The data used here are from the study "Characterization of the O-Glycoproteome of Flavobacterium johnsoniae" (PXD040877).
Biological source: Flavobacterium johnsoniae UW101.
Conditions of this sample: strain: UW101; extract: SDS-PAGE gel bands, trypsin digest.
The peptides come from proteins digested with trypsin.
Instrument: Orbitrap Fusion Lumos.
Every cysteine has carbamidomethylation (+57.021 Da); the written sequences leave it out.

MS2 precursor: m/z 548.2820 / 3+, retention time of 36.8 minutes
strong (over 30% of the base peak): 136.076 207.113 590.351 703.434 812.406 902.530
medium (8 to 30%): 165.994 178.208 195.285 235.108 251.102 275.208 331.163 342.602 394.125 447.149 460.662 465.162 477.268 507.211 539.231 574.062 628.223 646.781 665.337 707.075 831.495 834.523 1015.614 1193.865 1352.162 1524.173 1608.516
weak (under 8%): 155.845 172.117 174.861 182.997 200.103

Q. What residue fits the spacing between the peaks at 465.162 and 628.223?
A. The residue mass of tyrosine (Y) is 163.063, which matches the gap of 163.061.

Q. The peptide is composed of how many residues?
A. Residues: 14.

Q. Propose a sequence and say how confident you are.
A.
1. YADDYIAQIISDKK (0.99)

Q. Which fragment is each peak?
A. 275.21 y2 +KK | 477.27 y4 +SD | 590.35 y5 +I | 703.43 y6 +I | 831.50 y7 +Q | 902.53 y8 +A | 1015.61 y9 +I | 235.11 b2 +YA | 465.16 b4 +DD | 628.22 b5 +Y | 447.15 b4-H2O | 207.11 a2 | 200.10 internal AQ | 331.16 internal SDK | 394.13 internal DDY | 507.21 internal DDYI | 136.08 Imm-Y

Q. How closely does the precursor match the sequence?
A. The calculated m/z comes out at 548.2823, for an error of -0.5 ppm.

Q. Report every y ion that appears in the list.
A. y2, y4, y5, y6, y7, y8 and y9.

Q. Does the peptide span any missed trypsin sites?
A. The sequence shows 1: after K13.

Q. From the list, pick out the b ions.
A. b2, b4 and b5.